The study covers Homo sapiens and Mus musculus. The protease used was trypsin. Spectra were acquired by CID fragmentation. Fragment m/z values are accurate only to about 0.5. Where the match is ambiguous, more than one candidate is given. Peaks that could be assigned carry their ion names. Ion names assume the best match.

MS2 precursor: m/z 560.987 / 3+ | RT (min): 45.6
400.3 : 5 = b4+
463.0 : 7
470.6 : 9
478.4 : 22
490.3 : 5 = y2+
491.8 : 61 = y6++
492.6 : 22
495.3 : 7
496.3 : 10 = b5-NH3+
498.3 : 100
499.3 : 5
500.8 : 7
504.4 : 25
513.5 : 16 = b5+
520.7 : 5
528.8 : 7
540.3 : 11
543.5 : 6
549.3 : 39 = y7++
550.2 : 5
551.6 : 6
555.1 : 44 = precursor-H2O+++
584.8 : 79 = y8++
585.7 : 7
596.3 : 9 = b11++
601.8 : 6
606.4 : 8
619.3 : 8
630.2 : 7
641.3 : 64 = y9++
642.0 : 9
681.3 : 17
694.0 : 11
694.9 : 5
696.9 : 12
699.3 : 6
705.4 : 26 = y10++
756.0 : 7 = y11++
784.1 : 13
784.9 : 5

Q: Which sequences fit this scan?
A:
#1 LGTQLADLHLENK[TMT6plex] (99%)

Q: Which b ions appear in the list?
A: b4, b5 and b11.